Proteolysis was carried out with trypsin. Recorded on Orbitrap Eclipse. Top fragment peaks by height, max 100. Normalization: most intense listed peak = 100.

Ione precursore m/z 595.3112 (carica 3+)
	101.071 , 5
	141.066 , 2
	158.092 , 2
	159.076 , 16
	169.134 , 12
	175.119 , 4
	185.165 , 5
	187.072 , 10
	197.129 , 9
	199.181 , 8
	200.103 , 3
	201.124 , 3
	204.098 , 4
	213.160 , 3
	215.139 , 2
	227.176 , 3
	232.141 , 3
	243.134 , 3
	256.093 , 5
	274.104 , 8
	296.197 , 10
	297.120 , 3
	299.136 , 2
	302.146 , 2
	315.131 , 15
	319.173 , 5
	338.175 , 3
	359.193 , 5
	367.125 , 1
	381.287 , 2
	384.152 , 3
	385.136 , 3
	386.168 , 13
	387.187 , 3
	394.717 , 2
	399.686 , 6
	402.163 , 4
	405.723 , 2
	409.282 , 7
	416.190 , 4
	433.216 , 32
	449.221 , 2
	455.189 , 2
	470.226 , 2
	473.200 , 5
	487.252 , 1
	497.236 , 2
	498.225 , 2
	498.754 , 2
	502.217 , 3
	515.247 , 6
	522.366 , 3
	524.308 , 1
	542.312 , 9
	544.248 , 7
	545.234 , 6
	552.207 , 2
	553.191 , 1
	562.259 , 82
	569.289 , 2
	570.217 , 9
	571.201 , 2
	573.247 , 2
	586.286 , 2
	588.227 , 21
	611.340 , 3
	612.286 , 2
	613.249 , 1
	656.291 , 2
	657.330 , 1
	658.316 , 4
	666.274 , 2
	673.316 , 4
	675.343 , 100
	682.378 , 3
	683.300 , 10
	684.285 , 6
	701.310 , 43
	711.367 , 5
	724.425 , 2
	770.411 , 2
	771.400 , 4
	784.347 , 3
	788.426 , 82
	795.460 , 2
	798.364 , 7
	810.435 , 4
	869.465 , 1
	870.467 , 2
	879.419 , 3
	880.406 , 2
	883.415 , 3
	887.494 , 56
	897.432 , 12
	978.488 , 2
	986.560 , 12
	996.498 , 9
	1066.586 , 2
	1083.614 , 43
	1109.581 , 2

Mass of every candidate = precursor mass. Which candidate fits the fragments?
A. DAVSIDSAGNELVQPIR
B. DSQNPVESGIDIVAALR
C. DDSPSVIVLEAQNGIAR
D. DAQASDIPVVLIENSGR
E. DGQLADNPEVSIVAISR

The answer is D, DAQASDIPVVLIENSGR.

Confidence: 99%
Fragment ions:
y1	175.119
y2	232.141
y3	319.173
y4	433.216
y5	562.259
y6	675.343
y6++	338.175
y7	788.426
y7++	394.717
y8	887.494
y9	986.560
y10	1083.614
y10++	542.312
b2	187.072
b3	315.131
b4	386.168
b5	473.200
b6	588.227
b7	701.310
b8	798.364
b9	897.432
b10	996.498
b11	1109.581
y1-NH3	158.092
y3-NH3	302.146
y4-NH3	416.190
y5-H2O	544.248
y5-NH3	545.234
y6-H2O	657.330
y6-NH3	658.316
y7-H2O	770.411
y7-NH3	771.400
y8-NH3	870.467
y10-NH3	1066.586
b3-H2O	297.120
b5-H2O	455.189
b6-H2O	570.217
b6-NH3	571.201
b7-H2O	683.300
b7-NH3	684.285
b9-H2O	879.419
b9-NH3	880.406
b10-H2O	978.488
a2	159.076
a7	673.316
PV-CO internal	169.134
VL-CO internal	185.165
PV internal	197.129
LI-CO internal	199.181
AQ internal	200.103
VL internal	213.160
IE-CO internal	215.139
LI internal	227.176
IE internal	243.134
ASD-H2O internal	256.093
ASD internal	274.104
PVV internal	296.197
ASDI internal	387.187
QASD internal	402.163
IPVV internal	409.282
PVVLI internal	522.366
imm(Q)	101.071